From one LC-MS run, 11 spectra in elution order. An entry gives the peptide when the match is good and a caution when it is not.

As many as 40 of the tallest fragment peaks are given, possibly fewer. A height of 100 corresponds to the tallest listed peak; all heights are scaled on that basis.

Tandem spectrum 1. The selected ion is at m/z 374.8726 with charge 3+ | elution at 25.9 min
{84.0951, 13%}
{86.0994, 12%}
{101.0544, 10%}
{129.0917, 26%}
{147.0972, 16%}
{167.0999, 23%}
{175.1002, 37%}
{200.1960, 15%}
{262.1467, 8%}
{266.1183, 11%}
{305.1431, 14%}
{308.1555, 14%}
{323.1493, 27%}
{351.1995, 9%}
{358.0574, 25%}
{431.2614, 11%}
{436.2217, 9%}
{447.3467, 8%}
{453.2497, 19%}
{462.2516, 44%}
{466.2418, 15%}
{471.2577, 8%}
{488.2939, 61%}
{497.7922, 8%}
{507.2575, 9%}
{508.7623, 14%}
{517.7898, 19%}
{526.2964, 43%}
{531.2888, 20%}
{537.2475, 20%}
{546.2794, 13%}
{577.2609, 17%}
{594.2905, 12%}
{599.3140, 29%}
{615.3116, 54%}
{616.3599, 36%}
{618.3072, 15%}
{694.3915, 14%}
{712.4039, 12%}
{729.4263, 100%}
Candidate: AGAH[Carbamidomethyl]LQGGAKR, long shot
Explained peaks: y10+++ (351.20), b10-NH3++ (466.24), y5 (488.29), b5 (507.26), y10++ (526.30), y6 (616.36), b6-NH3 (618.31), y7-NH3 (712.40), y7 (729.43)

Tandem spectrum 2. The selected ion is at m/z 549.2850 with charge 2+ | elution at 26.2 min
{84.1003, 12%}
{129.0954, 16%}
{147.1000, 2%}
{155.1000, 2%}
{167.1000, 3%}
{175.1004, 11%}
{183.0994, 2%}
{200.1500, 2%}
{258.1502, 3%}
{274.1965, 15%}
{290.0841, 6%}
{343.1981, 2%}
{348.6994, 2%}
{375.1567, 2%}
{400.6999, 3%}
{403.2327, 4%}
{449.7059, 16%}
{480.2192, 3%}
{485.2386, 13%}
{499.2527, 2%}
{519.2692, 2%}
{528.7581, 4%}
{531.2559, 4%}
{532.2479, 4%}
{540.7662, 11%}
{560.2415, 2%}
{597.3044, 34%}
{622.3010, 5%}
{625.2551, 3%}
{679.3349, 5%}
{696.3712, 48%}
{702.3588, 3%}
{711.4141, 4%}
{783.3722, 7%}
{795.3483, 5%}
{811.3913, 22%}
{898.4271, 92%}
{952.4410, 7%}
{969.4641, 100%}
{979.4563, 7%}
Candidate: KASDVH[Carbamidomethyl]EVR, likely
Explained peaks: y3 (403.23), y8++ (485.24), precursor-NH3++ (540.77), y4 (597.30), y5-NH3 (679.33), y5 (696.37), y6 (811.39), y7 (898.43), y8-NH3 (952.44), y8 (969.46)

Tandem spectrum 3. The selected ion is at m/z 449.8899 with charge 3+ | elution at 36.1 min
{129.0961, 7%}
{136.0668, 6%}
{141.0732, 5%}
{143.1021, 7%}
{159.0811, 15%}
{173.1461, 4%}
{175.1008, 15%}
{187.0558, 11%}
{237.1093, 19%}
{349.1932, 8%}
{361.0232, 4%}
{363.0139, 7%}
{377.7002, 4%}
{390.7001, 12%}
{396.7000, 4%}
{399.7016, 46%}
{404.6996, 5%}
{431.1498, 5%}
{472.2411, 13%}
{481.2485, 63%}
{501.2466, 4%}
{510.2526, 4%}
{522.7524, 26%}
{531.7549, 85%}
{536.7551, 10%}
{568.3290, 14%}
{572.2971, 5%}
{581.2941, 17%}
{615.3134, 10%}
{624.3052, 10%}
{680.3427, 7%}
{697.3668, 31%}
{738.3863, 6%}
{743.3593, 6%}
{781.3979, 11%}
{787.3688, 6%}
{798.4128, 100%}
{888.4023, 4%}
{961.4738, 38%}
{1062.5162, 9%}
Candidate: DAVTYTEH[Carbamidomethyl]AKR, toss-up; DAVTYTEHAK[Carbamidomethyl]R, long shot
The fragments leave the site open.
Explained peaks for the first candidate: y5++ (349.19), y6-H2O++ (390.70), y7-H2O++ (472.24), y7++ (481.25), y8-H2O++ (522.75), y8++ (531.75), y4 (568.33), y9-H2O++ (572.30), y9++ (581.29), y5-NH3 (680.34), y5 (697.37), y6-NH3 (781.40), y6 (798.41), y7 (961.47), y8 (1062.52)

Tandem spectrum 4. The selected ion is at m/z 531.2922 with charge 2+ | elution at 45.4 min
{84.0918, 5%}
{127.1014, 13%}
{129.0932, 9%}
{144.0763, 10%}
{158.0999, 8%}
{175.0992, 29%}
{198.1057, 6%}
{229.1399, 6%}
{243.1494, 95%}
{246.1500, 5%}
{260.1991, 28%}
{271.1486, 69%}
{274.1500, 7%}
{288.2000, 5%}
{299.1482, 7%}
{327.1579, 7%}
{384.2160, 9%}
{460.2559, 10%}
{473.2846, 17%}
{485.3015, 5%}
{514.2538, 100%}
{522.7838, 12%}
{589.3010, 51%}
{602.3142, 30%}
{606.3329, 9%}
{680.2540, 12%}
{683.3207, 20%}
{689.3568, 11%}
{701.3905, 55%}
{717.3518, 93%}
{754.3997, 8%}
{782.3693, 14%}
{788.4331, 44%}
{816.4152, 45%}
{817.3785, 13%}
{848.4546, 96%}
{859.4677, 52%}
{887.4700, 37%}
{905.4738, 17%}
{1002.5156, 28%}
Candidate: [Carbamidomethyl]-RFVEQVAR, likely
Explained peaks: y2 (246.15), b3 (460.26), y4 (473.28), precursor-NH3++ (522.78), b4 (589.30), y5 (602.31), y6 (701.39), b5 (717.35), a6 (788.43), b6 (816.42), y7 (848.45), a7 (859.47), b7 (887.47)

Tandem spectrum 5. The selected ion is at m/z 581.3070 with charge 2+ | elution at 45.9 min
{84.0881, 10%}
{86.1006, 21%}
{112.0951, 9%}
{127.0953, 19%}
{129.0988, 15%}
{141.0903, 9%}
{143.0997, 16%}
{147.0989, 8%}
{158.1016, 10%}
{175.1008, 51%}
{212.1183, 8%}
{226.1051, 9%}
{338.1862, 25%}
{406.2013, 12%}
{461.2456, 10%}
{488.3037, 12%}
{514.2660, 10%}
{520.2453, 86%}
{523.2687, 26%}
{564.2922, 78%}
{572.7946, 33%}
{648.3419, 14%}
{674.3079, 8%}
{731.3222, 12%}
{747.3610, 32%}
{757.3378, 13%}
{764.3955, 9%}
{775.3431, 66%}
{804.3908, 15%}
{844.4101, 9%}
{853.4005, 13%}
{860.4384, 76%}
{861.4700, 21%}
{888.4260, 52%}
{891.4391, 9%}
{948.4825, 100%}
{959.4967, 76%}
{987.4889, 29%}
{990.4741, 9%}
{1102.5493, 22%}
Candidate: [Carbamidomethyl]-RSNVC[Carbamidomethyl]TLVR, likely
Explained peaks: b4 (514.27), precursor-NH3++ (572.79), y5 (648.34), b6-H2O (757.34), b6 (775.34), b7 (888.43), y8 (948.48), a8 (959.50), b8 (987.49)

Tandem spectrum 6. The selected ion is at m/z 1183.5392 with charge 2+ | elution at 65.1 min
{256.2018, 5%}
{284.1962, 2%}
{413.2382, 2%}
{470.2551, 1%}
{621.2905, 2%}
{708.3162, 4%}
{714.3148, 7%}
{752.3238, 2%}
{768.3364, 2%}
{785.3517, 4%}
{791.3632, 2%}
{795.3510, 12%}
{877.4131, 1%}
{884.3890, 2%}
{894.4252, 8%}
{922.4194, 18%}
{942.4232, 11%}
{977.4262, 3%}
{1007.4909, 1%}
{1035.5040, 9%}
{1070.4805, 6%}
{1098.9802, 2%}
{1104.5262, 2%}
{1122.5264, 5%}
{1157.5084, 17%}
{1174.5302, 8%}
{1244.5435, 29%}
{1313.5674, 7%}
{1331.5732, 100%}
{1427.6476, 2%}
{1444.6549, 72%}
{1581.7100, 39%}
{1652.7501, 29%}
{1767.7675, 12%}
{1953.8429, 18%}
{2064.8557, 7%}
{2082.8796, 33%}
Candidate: [Carbamidomethyl]-LLEGEDAHLSSSQFSSGSQSSR, likely
Explained peaks: a2 (256.20), b2 (284.20), b3 (413.24), b4 (470.26), y6 (621.29), y7 (708.32), y14-NH3++ (714.31), b7 (785.35), y15++ (791.36), y8 (795.35), y17++ (884.39), a8 (894.43), b8 (922.42), y9 (942.42), y19++ (977.43), b9 (1035.50), y10 (1070.48), b10-H2O (1104.53), b10 (1122.53), y11 (1157.51), precursor-H2O++ (1174.53), y12 (1244.54), y13-H2O (1313.57), y13 (1331.57), y14-NH3 (1427.65), y14 (1444.65), y15 (1581.71), y16 (1652.75), y17 (1767.77), y19 (1953.84), y20-H2O (2064.86), y20 (2082.88)

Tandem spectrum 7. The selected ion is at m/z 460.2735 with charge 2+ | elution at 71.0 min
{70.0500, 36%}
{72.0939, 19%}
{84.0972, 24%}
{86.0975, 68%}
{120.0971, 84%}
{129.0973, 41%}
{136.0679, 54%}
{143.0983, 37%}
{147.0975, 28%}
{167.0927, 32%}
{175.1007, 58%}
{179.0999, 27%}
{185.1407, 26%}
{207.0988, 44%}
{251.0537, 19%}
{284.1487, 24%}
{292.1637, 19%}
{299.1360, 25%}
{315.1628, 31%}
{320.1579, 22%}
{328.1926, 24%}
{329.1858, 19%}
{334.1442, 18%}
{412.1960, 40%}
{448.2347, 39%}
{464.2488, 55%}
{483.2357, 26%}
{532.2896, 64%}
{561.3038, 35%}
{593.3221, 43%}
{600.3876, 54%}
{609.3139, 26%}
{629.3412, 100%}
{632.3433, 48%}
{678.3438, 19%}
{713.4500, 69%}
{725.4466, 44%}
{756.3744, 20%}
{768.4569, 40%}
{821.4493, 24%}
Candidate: not identified

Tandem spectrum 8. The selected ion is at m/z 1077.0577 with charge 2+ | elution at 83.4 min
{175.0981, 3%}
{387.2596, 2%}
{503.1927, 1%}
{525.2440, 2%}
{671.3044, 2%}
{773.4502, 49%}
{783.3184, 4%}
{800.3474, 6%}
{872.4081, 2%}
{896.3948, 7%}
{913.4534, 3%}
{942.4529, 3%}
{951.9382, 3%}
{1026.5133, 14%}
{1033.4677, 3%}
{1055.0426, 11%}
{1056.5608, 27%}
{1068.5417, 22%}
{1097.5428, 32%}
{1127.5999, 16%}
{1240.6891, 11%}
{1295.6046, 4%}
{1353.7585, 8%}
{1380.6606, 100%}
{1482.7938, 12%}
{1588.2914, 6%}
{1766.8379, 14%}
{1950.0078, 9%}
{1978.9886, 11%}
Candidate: [Carbamidomethyl]-AREQEELLAPADGTVELVR, long shot
Explained peaks: b4-NH3 (525.24), b5 (671.30), y7 (773.45), b6-NH3 (783.32), b6 (800.35), b7-NH3 (896.39), b8 (1026.51), y10 (1056.56), precursor-NH3++ (1068.54), b9 (1097.54), y11 (1127.60), y12 (1240.69), y13 (1353.76), b12 (1380.66), y14 (1482.79), b16 (1766.84), b18 (1978.99)

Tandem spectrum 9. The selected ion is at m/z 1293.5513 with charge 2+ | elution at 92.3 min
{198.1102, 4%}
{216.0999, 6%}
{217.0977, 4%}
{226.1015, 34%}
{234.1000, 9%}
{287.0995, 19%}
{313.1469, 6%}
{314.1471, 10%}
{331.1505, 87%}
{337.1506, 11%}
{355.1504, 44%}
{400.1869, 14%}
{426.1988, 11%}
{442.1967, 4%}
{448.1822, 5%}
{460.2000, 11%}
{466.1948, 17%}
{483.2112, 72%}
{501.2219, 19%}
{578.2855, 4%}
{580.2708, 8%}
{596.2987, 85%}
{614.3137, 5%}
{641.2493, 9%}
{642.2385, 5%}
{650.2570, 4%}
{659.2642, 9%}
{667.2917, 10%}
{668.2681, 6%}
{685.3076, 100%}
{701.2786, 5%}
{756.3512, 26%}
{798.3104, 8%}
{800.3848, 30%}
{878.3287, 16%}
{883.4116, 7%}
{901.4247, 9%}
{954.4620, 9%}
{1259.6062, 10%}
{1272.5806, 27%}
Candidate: [Carbamidomethyl]-DNLTLWTADNAGEEGGEAPQEPQS, toss-up
Explained peaks: y2-H2O (216.10), b2 (287.10), y3-H2O (313.15), b3 (400.19), internal-EAPQ (426.20), y4-H2O (442.20), y4 (460.20), b4-H2O (483.21), b4 (501.22), internal-PQEPQ (580.27), b5-H2O (596.30), b5 (614.31), y6-H2O (667.29), y6 (685.31), y7 (756.35), b6 (800.38), b7-H2O (883.41), b7 (901.42), b8-H2O (954.46), b11 (1272.58)

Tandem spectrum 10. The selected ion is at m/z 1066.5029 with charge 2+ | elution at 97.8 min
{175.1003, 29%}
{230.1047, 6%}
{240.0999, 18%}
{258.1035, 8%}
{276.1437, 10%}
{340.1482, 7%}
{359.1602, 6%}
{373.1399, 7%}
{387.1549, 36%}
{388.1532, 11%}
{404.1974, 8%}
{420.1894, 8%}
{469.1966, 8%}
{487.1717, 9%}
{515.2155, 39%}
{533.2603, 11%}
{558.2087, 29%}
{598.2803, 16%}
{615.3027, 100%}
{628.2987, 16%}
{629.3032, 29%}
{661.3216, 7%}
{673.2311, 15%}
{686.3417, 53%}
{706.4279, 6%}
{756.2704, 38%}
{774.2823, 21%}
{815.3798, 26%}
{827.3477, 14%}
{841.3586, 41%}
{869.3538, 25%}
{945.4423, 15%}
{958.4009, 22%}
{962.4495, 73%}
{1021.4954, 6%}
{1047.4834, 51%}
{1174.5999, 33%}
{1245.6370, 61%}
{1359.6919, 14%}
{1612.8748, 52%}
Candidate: [Carbamidomethyl]-AEDNADTLALVFEAPNQEK, likely; AE[Carbamidomethyl]DNADTLALVFEAPNQEK, long shot
The fragments leave the site open.
Explained peaks for the first candidate: b2 (258.10), internal-PNQE (469.20), b4 (487.17), b5 (558.21), y5-NH3 (598.28), y5 (615.30), b6 (673.23), y6 (686.34), b7-H2O (756.27), b7 (774.28), y7 (815.38), b8-H2O (869.35), b9 (958.40), y8 (962.45), y10 (1174.60), y11 (1245.64)

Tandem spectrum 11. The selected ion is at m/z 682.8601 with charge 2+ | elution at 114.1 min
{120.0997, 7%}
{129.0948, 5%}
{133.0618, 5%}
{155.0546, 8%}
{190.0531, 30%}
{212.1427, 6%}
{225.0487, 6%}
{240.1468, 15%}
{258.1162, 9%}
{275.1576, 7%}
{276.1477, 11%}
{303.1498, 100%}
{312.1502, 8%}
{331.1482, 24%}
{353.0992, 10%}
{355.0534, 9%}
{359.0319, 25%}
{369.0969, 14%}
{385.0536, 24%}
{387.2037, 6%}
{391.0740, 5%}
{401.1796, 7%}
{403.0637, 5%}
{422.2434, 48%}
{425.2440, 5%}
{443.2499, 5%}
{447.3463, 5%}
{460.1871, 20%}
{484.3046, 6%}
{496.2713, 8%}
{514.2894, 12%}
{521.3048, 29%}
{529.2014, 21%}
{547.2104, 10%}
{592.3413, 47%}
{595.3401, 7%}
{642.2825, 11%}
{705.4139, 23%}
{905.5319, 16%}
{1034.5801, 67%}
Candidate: [Carbamidomethyl]-C[Carbamidomethyl]IESLIAVFQK, likely
Explained peaks: a2 (303.15), b2 (331.15), y3 (422.24), internal-IESL (443.25), b3 (460.19), y4 (521.30), b4-H2O (529.20), b4 (547.21), y5 (592.34), b5-H2O (642.28), y6 (705.41), y8 (905.53), y9 (1034.58)

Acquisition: The sample was sourced from Homo sapiens. Laser-capture microdissected FFPE tissue was extracted in RapiGest/TEAB with heat, reduced with TCEP, alkylated with iodoacetamide, digested with trypsin and desalted on Oasis HLB. Label-free LC-MS/MS was run on an LTQ Orbitrap. Recorded for this sample: material: skin tissue, formalin-fixed paraffin-embedded, laser-capture microdissected; clinical group: cutaneous squamous cell carcinoma tumor. Peptides were generated by digestion with trypsin. Data acquired on LTQ Orbitrap.